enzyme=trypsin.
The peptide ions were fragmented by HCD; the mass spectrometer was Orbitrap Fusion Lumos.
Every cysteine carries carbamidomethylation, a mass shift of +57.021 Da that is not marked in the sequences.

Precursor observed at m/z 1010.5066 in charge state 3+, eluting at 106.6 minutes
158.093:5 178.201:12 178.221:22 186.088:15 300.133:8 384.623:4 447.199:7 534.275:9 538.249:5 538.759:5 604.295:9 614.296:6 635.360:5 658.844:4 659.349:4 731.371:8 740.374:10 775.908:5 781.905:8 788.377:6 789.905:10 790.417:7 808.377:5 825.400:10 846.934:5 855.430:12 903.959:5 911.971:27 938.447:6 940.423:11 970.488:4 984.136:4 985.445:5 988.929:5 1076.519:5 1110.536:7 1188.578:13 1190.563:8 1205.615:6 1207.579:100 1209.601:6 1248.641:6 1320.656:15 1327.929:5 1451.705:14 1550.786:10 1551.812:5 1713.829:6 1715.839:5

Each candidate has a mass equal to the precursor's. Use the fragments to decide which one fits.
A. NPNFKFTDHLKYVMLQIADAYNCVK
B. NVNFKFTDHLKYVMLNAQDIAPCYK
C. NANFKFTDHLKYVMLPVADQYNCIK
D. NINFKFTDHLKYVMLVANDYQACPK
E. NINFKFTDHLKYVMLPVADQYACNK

C (NANFKFTDHLKYVMLPVADQYNCIK). Matched fragment ions of the b and y series: 1 for A, 0 for B, 22 for C, 0 for D and 0 for E.

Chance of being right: 0.99
Interpreted peaks: y(10) (1207.58), b(15)^2+ (911.97), y(11) (1320.66), b(2) (186.09), y(12) (1451.71), b(10) (1188.58), b(14)^2+ (855.43), y(7) (940.42), b(13)^2+ (789.91), y(13) (1550.79), b(12)^2+ (740.37), y(6) (825.40), y(10)^2+ (604.30), y(4) (534.28), b(3) (300.13), y(10)-NH3 (1190.56), b(12)-H2O^2+ (731.37), b(4) (447.20), y(9) (1110.54), y(14) (1713.83), b(8) (938.45), b(21)^2+ (1248.64), y(6)-NH3 (808.38), a(2) (158.09), b(9)^2+ (538.25), b(11)^2+ 13C (659.35), b(11)^2+ (658.84)